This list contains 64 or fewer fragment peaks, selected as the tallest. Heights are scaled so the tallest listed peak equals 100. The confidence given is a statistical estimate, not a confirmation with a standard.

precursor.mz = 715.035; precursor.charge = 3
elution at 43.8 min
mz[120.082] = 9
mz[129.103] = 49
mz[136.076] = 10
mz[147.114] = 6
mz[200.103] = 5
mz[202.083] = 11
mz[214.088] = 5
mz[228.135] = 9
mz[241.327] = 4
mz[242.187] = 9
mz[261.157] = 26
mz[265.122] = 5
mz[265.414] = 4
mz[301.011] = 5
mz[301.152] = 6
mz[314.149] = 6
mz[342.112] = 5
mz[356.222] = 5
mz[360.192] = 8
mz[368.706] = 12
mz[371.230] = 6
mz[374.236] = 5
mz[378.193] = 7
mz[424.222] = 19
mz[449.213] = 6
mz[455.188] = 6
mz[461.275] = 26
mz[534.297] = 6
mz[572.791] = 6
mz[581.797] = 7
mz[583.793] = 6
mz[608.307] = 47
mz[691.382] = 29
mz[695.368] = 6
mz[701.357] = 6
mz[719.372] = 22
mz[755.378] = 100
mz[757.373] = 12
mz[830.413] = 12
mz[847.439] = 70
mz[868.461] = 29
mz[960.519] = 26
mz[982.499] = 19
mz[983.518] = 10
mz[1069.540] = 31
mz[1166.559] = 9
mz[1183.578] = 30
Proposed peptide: IKEYNAQINSNLFM[Oxidation]SLNK
Match confidence: 99%
PTMs: oxidation on M14 | Chemical formula: C94H151N25O30S | Monoisotopic mass: 2142.0779 Da | Share of listed intensity explained: 86% | Protein: Ras association domain-containing protein 1 (RASSF1, Q9NS23) | Taxon: Homo sapiens
Annotated peaks: imm. F 120.082 | y1-H2O 129.103 | imm. Y 136.076 | y1 147.114 | internal AQ 200.103 | internal NS 202.083 | internal IN 228.135 | b2 242.187 | y2 261.157 | internal NAQ 314.149 | b6^2+ 360.192 | b3 371.230 | y3 374.236 | y6^2+ 378.193 | b7^2+ 424.222 | y4 461.275 | b4 534.297 | b10-NH3^2+ 572.791 | y5 608.307 | a6 691.382 | b6-H2O 701.357 | b6 719.372 | y6 755.378 | b7-NH3 830.413 | b7 847.439 | y7 868.461 | b8 960.519 | y8 982.499 | y9 1069.540 | y10-NH3 1166.559 | y10 1183.578

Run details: The material is from Homo sapiens. Proteins were cut into peptides with trypsin. The method of fragmentation was HCD.